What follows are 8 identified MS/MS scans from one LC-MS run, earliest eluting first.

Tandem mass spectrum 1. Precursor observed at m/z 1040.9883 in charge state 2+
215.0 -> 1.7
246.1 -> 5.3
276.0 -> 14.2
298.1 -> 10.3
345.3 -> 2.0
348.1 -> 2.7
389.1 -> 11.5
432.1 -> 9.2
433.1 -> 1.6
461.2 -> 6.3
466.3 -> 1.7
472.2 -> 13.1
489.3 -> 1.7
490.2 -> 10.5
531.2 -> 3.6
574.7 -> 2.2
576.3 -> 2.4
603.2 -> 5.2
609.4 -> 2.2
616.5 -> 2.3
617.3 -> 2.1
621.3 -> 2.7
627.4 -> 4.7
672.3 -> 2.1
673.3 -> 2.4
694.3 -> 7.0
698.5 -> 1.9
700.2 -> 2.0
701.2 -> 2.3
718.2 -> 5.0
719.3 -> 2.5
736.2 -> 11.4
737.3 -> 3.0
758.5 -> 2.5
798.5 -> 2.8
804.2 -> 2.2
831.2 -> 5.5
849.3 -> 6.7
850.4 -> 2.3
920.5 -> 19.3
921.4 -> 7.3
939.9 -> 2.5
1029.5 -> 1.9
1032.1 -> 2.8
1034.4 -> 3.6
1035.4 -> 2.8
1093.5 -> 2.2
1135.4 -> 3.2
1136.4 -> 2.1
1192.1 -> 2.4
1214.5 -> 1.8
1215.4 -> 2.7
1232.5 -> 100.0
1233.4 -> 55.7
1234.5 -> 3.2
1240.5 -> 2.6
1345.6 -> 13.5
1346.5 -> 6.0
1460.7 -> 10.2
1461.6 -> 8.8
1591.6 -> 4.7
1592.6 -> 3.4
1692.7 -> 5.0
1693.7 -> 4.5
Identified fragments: {"246.1": "y2", "345.3": "y3", "432.1": "y4", "531.2": "y5", "694.3": "y6", "920.5": "y8", "1034.4": "y9", "1135.4": "y10", "1232.5": "y11", "1345.6": "y12", "673.3": "y12²⁺", "1460.7": "y13", "1591.6": "y14", "1692.7": "y15", "276.0": "b2", "389.1": "b3", "490.2": "b4", "621.3": "b5", "736.2": "b6", "849.3": "b7", "472.2": "b4-H2O", "603.2": "b5-H2O", "718.2": "b6-H2O", "831.2": "b7-H2O", "1240.5": "b11-H2O", "1032.1": "precursor-H2O²⁺", "433.1": "y4 isotope", "719.3": "b6-H2O isotope", "737.3": "b6 isotope", "850.4": "b7 isotope", "921.4": "y8 isotope", "1035.4": "y9 isotope", "1136.4": "y10 isotope", "1233.4": "y11 isotope", "1346.5": "y12 isotope", "1461.6": "y13 isotope", "1592.6": "y14 isotope", "1693.7": "y15 isotope"}
Proposed peptides: {"DC[Carbamidomethyl]ITMDLPTNPEYVSVAR": "99%"}

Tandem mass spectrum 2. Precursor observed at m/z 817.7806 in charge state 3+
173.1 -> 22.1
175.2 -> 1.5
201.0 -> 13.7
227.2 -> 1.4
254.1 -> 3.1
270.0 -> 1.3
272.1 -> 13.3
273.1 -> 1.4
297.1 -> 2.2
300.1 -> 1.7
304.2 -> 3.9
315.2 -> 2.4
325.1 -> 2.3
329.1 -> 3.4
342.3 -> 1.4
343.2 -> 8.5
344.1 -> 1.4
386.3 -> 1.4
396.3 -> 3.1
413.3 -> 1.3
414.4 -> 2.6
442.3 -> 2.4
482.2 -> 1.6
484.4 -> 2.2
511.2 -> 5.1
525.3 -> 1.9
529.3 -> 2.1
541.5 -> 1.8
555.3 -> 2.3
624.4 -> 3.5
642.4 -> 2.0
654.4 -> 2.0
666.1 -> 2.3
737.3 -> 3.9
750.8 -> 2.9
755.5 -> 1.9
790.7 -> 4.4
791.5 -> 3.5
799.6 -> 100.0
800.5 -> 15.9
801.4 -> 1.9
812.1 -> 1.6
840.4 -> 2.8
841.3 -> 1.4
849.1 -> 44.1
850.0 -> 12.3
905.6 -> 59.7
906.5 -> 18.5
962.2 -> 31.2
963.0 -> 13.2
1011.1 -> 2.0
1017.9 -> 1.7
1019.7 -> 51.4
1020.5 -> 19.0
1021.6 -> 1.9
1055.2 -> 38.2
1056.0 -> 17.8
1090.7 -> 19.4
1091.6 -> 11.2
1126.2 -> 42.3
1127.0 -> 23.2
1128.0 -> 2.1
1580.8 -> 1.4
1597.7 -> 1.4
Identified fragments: {"304.2": "y2", "666.1": "y12²⁺", "750.8": "y14²⁺", "1597.7": "y15", "799.6": "y15²⁺", "849.1": "y16²⁺", "905.6": "y17²⁺", "962.2": "y18²⁺", "1019.7": "y19²⁺", "1055.2": "y20²⁺", "1090.7": "y21²⁺", "1126.2": "y22²⁺", "201.0": "b2", "272.1": "b3", "343.2": "b4", "414.4": "b5", "529.3": "b6", "642.4": "b7", "654.4": "b14²⁺", "254.1": "b3-H2O", "325.1": "b4-H2O", "396.3": "b5-H2O", "511.2": "b6-H2O", "624.4": "b7-H2O", "737.3": "b8-H2O", "173.1": "a2", "315.2": "a4"}
Proposed peptides: {"TVAAADLLVPGIGEIIGGSQREER": "99%"}

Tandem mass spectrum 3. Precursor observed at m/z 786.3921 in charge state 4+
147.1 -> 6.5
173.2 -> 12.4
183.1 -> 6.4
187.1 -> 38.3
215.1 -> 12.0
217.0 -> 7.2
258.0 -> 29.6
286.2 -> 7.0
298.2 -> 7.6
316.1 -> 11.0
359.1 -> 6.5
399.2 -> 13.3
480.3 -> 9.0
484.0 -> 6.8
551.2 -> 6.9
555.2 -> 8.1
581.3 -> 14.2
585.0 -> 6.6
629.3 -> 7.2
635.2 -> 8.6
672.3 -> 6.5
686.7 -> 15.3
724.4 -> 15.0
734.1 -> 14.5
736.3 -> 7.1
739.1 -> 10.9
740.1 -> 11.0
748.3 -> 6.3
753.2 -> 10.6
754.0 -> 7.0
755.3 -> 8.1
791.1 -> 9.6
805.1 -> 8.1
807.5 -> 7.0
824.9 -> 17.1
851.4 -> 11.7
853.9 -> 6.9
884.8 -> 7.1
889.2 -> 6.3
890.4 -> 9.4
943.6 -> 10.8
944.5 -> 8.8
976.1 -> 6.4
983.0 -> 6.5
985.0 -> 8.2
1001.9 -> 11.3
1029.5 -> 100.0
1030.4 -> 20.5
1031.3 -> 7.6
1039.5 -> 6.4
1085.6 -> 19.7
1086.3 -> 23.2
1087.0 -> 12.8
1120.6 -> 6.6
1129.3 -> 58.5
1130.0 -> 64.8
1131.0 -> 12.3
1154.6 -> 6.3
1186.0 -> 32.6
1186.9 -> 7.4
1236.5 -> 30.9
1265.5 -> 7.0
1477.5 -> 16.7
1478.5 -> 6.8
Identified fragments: {"147.1": "y1", "480.3": "y3", "551.2": "y4", "1265.5": "y10", "739.1": "y12²⁺", "807.5": "y13²⁺", "1029.5": "y18²⁺", "1085.6": "y19²⁺", "1129.3": "y20²⁺", "753.2": "y20³⁺", "1186.0": "y21²⁺", "1236.5": "y22²⁺", "258.0": "b3", "672.3": "b7", "1086.3": "b11", "555.2": "b6-H2O", "755.3": "b8-H2O", "851.4": "y14²⁺ or y23-H2O³⁺"}
Proposed peptides: {"AGEVTDVTLSIGDAISHPNTAEHYIAWFK": "99%"}

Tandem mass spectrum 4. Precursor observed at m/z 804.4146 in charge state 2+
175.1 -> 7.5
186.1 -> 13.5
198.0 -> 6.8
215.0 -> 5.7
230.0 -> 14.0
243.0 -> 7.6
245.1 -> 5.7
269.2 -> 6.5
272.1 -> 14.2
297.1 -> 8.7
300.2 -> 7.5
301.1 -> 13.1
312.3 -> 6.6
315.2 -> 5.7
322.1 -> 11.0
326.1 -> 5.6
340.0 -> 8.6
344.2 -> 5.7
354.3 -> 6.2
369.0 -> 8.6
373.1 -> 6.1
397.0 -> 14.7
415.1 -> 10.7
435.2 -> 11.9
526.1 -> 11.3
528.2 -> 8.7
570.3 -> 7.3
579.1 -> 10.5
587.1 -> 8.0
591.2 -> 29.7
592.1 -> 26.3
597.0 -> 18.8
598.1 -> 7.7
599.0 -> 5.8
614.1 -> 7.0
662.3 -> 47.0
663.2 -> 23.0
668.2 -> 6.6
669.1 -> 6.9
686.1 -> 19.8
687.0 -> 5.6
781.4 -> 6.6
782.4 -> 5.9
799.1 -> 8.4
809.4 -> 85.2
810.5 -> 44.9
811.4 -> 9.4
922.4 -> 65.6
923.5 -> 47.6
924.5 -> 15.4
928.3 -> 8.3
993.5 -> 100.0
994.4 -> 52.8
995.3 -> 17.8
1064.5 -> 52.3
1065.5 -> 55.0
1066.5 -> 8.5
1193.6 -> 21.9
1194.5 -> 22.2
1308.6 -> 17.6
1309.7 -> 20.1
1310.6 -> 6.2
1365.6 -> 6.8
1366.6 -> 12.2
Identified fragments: {"175.1": "y1", "322.1": "y2", "435.2": "y3", "591.2": "y5", "662.3": "y6", "809.4": "y7", "922.4": "y8", "993.5": "y9", "1064.5": "y10", "1193.6": "y11", "1308.6": "y12", "1365.6": "y13", "186.1": "b3", "243.0": "b4", "300.2": "b5", "415.1": "b6", "686.1": "b9", "397.0": "b6-H2O", "526.1": "b7-H2O", "597.0": "b8-H2O", "668.2": "b9-H2O", "928.3": "b11-H2O", "215.0": "a4", "272.1": "a5", "587.1": "a8", "663.2": "y6 isotope", "687.0": "b9 isotope", "810.5": "y7 isotope", "923.5": "y8 isotope", "994.4": "y9 isotope"}
Proposed peptides: {"GGAGGDEAALFAGVLFR": "99%"}

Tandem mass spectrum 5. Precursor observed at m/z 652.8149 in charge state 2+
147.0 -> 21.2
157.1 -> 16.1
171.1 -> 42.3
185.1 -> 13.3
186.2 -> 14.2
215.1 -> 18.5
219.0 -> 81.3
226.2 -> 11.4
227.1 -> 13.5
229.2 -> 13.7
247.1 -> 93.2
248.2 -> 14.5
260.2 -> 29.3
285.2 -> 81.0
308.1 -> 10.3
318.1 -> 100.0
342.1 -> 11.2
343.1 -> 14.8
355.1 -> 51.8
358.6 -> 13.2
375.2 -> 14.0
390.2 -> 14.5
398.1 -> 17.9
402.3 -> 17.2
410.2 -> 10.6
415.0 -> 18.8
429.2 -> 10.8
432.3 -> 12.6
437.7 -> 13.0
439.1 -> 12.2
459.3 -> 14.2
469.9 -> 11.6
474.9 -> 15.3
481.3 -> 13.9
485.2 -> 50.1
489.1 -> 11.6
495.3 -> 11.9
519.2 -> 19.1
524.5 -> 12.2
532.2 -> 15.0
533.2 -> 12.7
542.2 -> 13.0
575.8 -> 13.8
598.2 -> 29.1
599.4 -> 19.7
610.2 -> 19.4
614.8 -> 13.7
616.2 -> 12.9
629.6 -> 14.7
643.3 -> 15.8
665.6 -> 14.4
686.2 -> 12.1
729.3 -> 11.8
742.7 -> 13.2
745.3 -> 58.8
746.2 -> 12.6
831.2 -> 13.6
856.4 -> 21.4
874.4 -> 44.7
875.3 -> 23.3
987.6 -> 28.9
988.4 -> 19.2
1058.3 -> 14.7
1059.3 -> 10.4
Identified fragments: {"285.2": "y2", "398.1": "y3", "485.2": "y4", "598.2": "y5", "745.3": "y6", "874.4": "y7", "437.7": "y7²⁺", "987.6": "y8", "1058.3": "y9", "247.1": "b2", "318.1": "b3", "856.4": "y7-H2O", "542.2": "b5-H2O", "219.0": "a2", "746.2": "y6 isotope", "875.3": "y7 isotope", "988.4": "y8 isotope", "1059.3": "y9 isotope"}
Proposed peptides: {"DMALEFLSIHE": "99%"}

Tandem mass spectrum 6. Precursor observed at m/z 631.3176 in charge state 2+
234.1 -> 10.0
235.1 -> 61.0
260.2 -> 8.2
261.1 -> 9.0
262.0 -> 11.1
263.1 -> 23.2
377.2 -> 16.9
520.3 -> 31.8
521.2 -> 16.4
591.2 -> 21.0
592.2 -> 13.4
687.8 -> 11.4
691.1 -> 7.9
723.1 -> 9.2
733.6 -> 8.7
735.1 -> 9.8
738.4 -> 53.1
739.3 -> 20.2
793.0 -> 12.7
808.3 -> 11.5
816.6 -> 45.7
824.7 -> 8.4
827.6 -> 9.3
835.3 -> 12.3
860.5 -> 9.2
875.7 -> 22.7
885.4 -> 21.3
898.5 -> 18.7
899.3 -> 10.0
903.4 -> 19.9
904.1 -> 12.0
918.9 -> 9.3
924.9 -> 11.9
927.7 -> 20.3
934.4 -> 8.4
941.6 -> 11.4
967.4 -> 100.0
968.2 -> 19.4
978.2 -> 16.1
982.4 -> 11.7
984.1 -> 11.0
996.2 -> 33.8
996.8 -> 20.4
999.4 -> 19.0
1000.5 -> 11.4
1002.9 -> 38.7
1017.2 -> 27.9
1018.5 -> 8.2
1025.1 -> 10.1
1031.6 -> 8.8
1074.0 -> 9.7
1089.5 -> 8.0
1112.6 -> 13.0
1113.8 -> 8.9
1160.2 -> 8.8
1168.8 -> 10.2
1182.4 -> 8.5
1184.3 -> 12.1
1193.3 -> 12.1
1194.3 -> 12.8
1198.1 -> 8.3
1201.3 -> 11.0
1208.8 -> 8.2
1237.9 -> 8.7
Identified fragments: {"260.2": "y2", "520.3": "y4", "591.2": "y5", "738.4": "y6", "885.4": "y7", "999.4": "y8", "263.1": "b2", "377.2": "b3", "235.1": "a2", "739.3": "y6 isotope", "1000.5": "y8 isotope"}
Proposed peptides: {"DFNFFAPYLK": "99%"}

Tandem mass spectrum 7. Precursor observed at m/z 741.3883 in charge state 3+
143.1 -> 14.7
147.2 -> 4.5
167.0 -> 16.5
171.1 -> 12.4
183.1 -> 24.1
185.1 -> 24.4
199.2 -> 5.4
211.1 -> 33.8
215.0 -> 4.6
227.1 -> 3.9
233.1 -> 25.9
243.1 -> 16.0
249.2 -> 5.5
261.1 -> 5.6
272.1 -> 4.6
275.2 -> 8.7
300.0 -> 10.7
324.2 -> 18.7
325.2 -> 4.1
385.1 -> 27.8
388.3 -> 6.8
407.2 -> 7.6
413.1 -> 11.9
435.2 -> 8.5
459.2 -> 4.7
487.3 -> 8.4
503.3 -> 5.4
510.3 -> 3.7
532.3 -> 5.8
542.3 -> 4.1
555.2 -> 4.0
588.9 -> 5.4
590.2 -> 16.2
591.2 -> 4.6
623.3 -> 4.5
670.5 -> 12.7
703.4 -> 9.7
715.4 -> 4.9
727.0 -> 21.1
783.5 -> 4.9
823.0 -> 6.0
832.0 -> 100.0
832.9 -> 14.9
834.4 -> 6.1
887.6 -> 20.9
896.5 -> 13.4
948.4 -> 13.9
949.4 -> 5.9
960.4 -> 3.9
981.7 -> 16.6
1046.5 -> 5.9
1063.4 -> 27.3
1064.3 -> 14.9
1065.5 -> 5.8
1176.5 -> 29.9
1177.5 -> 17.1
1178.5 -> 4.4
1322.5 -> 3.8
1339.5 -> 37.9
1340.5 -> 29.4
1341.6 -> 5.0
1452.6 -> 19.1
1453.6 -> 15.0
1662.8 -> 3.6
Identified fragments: {"147.2": "y1", "275.2": "y2", "388.3": "y3", "503.3": "y4", "590.2": "y5", "703.4": "y6", "834.4": "y7", "948.4": "y8", "1063.4": "y9", "532.3": "y9²⁺", "1176.5": "y10", "588.9": "y10²⁺", "1339.5": "y11", "670.5": "y11²⁺", "1452.6": "y12", "727.0": "y12²⁺", "783.5": "y13²⁺", "1662.8": "y14", "832.0": "y14²⁺", "555.2": "y14³⁺", "896.5": "y15²⁺", "981.7": "y17²⁺", "261.1": "b2", "1322.5": "y11-NH3", "823.0": "y14-H2O²⁺", "887.6": "y15-H2O²⁺", "300.0": "b3-H2O", "413.1": "b4-H2O", "233.1": "a2", "591.2": "y5 isotope", "949.4": "y8 isotope", "1064.3": "y9 isotope", "1177.5": "y10 isotope", "1340.5": "y11 isotope", "1453.6": "y12 isotope"}
Proposed peptides: {"EMGLEPIIYLDNMISDIKK": "99%"}

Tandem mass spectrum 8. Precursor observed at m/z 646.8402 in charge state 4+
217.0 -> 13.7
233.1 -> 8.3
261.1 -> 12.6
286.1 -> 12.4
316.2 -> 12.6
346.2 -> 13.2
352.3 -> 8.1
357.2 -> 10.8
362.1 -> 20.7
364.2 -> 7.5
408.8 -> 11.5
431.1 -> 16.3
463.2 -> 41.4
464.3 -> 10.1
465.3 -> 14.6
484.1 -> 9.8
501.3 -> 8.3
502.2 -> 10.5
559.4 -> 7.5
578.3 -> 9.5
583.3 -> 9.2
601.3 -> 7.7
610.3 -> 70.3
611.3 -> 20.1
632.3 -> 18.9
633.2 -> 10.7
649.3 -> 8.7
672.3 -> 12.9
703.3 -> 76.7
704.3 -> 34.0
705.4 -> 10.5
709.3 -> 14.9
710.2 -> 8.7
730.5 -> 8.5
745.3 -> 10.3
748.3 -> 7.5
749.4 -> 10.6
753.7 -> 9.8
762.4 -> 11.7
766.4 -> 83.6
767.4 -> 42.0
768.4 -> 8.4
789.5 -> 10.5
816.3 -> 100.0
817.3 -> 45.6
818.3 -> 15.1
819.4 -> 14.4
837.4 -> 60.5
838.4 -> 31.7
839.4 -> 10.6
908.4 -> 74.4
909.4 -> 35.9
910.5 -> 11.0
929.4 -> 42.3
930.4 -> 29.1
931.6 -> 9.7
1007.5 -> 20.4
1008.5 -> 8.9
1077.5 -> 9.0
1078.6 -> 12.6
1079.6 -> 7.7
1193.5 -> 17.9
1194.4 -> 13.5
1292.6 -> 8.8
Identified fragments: {"261.1": "y2", "362.1": "y3", "463.2": "y4", "610.3": "y5", "709.3": "y6", "766.4": "y7", "837.4": "y8", "908.4": "y9", "1007.5": "y10", "1078.6": "y11", "1193.5": "y12", "501.3": "b5", "632.3": "b6", "703.3": "b7", "352.3": "b7²⁺", "816.3": "b8", "408.8": "b8²⁺", "929.4": "b9", "465.3": "b9²⁺", "753.7": "b14²⁺", "789.5": "b15²⁺", "748.3": "y7-H2O", "1292.6": "y13 or b12", "464.3": "y4 isotope", "611.3": "y5 isotope", "704.3": "b7 isotope", "710.2": "y6 isotope", "767.4": "y7 isotope", "817.3": "b8 isotope", "838.4": "y8 isotope", "909.4": "y9 isotope", "930.4": "b9 isotope", "1008.5": "y10 isotope", "1079.6": "y11 isotope", "1194.4": "y12 isotope"}
Proposed peptides: {"SGKLDMAILFSEVDAVAAGVFTTNK": "99%"}

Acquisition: The specimen is from Filifactor alocis. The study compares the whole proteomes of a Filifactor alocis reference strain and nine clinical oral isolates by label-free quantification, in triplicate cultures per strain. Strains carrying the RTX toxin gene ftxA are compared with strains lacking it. Peptides were generated by digestion with trypsin. The mass spectrometer used was Orbitrap Fusion, with HCD as the fragmentation method. Fragment masses are of low resolution, good to about 0.5 m/z.